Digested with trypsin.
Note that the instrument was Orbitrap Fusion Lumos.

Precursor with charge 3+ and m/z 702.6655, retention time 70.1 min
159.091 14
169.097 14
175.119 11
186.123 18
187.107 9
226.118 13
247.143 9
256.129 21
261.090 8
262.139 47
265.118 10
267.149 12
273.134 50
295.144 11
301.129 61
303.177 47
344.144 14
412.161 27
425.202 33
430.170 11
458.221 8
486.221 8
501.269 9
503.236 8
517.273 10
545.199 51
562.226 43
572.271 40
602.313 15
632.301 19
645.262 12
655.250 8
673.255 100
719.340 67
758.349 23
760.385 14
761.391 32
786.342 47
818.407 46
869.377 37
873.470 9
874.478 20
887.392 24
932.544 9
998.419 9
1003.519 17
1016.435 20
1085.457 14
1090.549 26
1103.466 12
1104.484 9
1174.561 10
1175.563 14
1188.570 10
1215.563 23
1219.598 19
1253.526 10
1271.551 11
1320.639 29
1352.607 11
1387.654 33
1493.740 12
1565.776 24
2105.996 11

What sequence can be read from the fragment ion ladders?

Since the precursor at m/z 702.6655 has charge 3+, its neutral mass is 2104.975 Da.

The y-ion series, read from the C-terminus, with a start of 19.018 (water plus a proton):
y2 262.139: +243.121 = a gap that may be D + K, or R + S (this step gives no order)
y3 425.202: +163.063 = Y
y4 572.271: +147.069 = F
y5 719.340: +147.069 = F
y6 818.407: +99.067 = V
y7 1003.519: +185.112 = K(+57.02)
y8 1090.549: +87.030 = S
y9 1219.598: +129.049 = E
y10 1320.639: +101.041 = T
Intact peptide (MH+) less the final y ion: 785.34 = unidentified residues

b series | from N-terminus | start H+ (1.007):
b2 301.129: +300.122 = a gap that may be H + Y, or N + W (this step gives no order)
b3 430.170: +129.041 = E
b4 545.199: +115.029 = D
b5 673.255: +128.056 = Q
b6 786.342: +113.087 = L/I
b7 887.392: +101.050 = T
b8 1016.435: +129.043 = E
b9 1103.466: +87.031 = S
b11 1387.654: +284.188 = a gap that may be K + R (this step gives no order)

Putting the steps together: [300.122 Da]EDQLTESK(cam)VFFY[243.121 Da]. This is not a full sequence. Any L could be I.

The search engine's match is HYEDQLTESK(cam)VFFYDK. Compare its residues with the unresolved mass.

The gap of 300.122 is HY, calculated 300.122.
The gap of 243.121 is DK, calculated 243.122.
The peptide's calculated mass is 2104.974 Da.

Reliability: high, 90%
Fragment assignments: 262.139 (y2); 425.202 (y3); 572.271 (y4); 719.340 (y5); 818.407 (y6); 1003.519 (y7); 1090.549 (y8); 1219.598 (y9); 1320.639 (y10); 301.129 (b2); 430.170 (b3); 545.199 (b4); 673.255 (b5); 786.342 (b6); 887.392 (b7); 1016.435 (b8); 1103.466 (b9); 1387.654 (b11); 412.161 (b3-H2O); 655.250 (b5-H2O); 869.377 (b7-H2O); 998.419 (b8-H2O); 1085.457 (b9-H2O); 1271.551 (b10-NH3); 273.134 (a2); 645.262 (a5); 758.349 (a6); 247.143 (internal VF); 267.149 (internal FF-CO); 295.144 (internal FF); 458.221 (internal DQLT); 486.221 (internal EDQL); 501.269 (internal ESK(cam)V)